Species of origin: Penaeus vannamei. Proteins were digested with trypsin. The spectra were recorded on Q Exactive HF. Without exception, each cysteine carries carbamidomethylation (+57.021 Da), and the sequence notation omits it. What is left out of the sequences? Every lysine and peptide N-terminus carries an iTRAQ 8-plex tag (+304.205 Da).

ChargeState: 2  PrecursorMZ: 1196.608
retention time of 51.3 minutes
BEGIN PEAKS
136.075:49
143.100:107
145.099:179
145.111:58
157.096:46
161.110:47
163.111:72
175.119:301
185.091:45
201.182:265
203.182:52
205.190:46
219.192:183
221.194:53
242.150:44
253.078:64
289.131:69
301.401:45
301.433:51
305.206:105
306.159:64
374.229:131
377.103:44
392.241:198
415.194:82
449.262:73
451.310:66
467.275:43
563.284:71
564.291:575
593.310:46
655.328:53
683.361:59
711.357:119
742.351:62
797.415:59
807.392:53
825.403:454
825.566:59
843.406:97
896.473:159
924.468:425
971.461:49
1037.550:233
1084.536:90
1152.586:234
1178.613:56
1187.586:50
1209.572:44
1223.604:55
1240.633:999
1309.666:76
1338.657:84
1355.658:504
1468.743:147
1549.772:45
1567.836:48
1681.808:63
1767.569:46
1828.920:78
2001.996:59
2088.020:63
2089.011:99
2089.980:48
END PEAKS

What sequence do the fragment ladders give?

The 2+ precursor ion, m/z 1196.608, has neutral mass 2391.201 Da.

The y series goes from the C-terminus, and its starting value is water plus a proton (19.018):
y1 175.119: +156.101 = R
y2 306.159: +131.040 = M
y 655.328: +349.169 = a gap, not read here
y 742.351: +87.023 = S
y 843.406: +101.055 = T
y 971.461: +128.055 = Q
y 1084.536: +113.075 = L/I
y 1240.633: +156.097 = maybe R, or G + V; order not shown
y 1355.658: +115.025 = perhaps D
y 1468.743: +113.085 = L/I
y 1828.920: +360.177 = a gap, not read here
Mass difference, last y ion to MH+: 563.29 = maybe C(+57.02) + V, or M + Q, after taking off the terminal +304.21; order not shown

The b-ion series, read from the N-terminus, with a start of 1.007 (one proton):
b1 392.241: +391.234 = S with the terminal +304.21
b2 449.262: +57.021 = G
b3 564.291: +115.029 = D
b4 711.357: +147.066 = F
b5 825.403: +114.046 = N
b6 924.468: +99.065 = V
b7 1037.550: +113.082 = L/I
b8 1152.586: +115.036 = perhaps D

So far the sequence reads SGDFNVL[115.036 Da][156.097 Da]LQTS[349.169 Da]MR, with masses in place of the unread parts. Each L may be isoleucine.

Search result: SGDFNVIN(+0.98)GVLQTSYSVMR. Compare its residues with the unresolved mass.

Gap 115.036 -> N(+0.98) (115.027)
Gap 156.097 -> GV (156.090)
Gap 349.169 -> YSV (349.164)
The whole peptide comes to 2391.205 Da, against 2391.201 measured.

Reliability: 99%
Annotation: 175.119 y1 +R, 306.159 y2 +M, 655.328 y5 +YSV, 742.351 y6 +S, 843.406 y7 +T, 971.461 y8 +Q, 1084.536 y9 +L, 1240.633 y11 +GV, 1355.658 y12 +N(+0.98), 1468.743 y13 +I, 1567.836 y14 +V, 1828.920 y16 +FN, 392.241 b1 +S, 449.262 b2 +G, 564.291 b3 +D, 711.357 b4 +F, 825.403 b5 +N, 924.468 b6 +V, 1037.550 b7 +I, 1152.586 b8 +N(+0.98), 289.131 y2-NH3, 1223.604 y11-NH3, 807.392 b5-H2O, 683.361 a4, 896.473 a6, 1187.586 prec-H2O(2+), 157.096 int(GV), 242.150 int(LQ), 136.075 imm Y